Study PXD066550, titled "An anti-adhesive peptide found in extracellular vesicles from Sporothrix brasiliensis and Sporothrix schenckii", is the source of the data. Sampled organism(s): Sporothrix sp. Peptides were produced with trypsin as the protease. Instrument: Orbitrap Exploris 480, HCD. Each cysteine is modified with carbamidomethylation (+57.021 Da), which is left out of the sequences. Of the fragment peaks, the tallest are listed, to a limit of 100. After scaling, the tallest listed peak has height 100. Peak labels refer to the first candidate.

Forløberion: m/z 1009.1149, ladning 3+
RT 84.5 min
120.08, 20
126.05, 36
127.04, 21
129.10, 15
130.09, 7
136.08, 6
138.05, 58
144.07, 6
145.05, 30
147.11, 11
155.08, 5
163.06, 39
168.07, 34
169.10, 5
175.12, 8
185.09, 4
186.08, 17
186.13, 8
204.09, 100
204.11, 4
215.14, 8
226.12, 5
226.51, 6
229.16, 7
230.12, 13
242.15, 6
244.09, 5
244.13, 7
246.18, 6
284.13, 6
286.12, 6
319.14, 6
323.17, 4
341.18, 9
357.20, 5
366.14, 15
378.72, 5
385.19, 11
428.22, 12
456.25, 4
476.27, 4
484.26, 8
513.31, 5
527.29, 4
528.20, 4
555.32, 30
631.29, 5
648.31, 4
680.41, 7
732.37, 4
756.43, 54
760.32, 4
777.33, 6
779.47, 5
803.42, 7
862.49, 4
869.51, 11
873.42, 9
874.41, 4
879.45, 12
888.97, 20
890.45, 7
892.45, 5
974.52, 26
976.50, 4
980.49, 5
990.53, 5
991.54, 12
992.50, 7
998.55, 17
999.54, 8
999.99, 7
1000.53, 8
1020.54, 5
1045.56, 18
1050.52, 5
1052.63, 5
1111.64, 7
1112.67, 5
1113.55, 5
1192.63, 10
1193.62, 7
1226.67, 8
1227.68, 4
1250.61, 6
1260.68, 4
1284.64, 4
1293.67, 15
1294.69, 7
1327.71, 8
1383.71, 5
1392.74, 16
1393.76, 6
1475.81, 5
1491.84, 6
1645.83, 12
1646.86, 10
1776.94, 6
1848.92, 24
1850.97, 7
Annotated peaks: 204.09 (HexNAc oxonium), 138.05 (HexNAc fragment oxonium), 756.43 (y7), 168.07 (HexNAc-2H2O oxonium), 1848.92 (Y1), 120.08 (Imm-F), 998.55 (y9), 186.08 (HexNAc-H2O oxonium), 129.10 (y1-H2O), 366.14 (HexHexNAc oxonium), 1645.83 (Y0), 869.51 (y8), 147.11 (y1), 1226.67 (y11), 1327.71 (y12), 1111.64 (y10), 229.16 (y2-NH3), 130.09 (y1-NH3), 246.18 (y2), 144.07 (HexNAc fragment oxonium), 319.14 (b3), 378.72 (y7++), 169.10 (internal PA), 760.32 (b7-NH3), 528.20 (Hex2HexNAc oxonium)
Best match: GN[Glycan:HexNAc2Hex6]FTDIELPALNDVK at M+1 (very likely, 90%)
Chemical formula: C125H202N20O65
Monoisotopic mass: 3023.3116 Da
Protein match: Cell wall protein Ecm33 (ecm33, A0ABP0DTA9)
Precursor neutral mass: 3024.323 Da (M+1 peak)
Order taken from the database: G1-F3, P9-D13